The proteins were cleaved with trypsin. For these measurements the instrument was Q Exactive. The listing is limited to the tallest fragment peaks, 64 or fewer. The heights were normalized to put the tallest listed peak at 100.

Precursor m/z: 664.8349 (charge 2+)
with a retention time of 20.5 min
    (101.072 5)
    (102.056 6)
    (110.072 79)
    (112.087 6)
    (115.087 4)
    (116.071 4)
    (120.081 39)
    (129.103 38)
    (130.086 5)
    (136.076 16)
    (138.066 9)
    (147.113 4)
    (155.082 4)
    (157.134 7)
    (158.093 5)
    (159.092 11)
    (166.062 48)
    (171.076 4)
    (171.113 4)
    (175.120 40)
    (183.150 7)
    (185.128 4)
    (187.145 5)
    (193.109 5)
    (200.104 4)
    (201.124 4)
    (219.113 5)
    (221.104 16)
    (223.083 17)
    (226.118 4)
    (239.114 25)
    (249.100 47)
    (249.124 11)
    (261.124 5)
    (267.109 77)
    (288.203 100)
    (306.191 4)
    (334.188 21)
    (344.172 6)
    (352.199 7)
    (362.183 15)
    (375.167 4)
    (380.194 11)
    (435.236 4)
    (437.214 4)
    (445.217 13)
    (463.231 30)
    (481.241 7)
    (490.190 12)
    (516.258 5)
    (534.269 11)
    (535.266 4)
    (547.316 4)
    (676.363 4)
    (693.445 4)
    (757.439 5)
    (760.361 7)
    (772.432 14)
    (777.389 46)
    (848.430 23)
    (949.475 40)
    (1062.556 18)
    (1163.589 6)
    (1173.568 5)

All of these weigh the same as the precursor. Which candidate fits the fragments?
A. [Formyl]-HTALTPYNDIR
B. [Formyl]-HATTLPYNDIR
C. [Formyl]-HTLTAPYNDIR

Option: C; peptide: [Formyl]-HTLTAPYNDIR.

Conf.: 90%
Peak annotations: imm. H at 110.072 | imm. R-NH3 at 112.087 | imm. Y at 136.076 | a1 at 138.066 | y1-NH3 at 158.093 | b1 at 166.062 | y1 at 175.120 | a2 at 239.114 | b2-H2O at 249.100 | int PY at 261.124 | b2 at 267.109 | y2 at 288.203 | a3 at 352.199 | b3-H2O at 362.183 | int PYN at 375.167 | b3 at 380.194 | b4-H2O at 463.231 | b4 at 481.241 | int PYND at 490.190 | b5-H2O at 534.269 | y6-NH3 at 760.361 | y6 at 777.389 | y7 at 848.430 | y8 at 949.475 | y9 at 1062.556